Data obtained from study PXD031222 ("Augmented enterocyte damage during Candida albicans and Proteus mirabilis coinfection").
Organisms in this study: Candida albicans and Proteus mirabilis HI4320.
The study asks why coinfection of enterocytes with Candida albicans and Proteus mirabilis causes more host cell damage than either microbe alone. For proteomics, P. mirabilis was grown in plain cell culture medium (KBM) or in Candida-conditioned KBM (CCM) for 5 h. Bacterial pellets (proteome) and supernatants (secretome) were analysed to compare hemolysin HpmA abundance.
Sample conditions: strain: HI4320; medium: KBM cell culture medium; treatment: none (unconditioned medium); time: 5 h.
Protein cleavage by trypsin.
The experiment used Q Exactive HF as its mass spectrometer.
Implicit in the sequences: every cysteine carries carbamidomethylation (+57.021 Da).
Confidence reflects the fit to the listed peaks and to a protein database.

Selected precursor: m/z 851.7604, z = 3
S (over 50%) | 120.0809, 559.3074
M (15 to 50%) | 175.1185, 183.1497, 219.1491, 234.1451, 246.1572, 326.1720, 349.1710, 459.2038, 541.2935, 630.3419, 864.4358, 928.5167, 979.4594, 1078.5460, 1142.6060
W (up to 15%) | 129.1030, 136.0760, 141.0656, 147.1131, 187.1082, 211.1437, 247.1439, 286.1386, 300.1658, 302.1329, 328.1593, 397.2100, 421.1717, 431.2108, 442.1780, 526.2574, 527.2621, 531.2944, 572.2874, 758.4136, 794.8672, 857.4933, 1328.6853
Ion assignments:
120.0809 → immonium F
129.1030 → y1-H2O
147.1131 → y1
183.1497 → internal PL-CO
211.1437 → internal PL
234.1451 → y2
302.1329 → internal VDS
326.1720 → internal PLD
328.1593 → internal GGNV
349.1710 → y3
397.2100 → internal APLD
421.1717 → internal DSFA
442.1780 → b5-NH3
459.2038 → b5
541.2935 → y5-H2O
559.3074 → y5
572.2874 → b6
630.3419 → y6
864.4358 → y8
979.4594 → y9
1078.5460 → y10
First choice: MGGNVIFNVGTGAGSIVDSFAPLDSK, 0.90
Monoisotopic mass: 2552.2581 Da | Mass error: +0.5 ppm | Cleavages seen: 10 of 25 | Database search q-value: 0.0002 | Precursor neutral mass: 2552.259 Da | Order taken from the database: M1-V5, F7-I16, S19-F20, P22-L23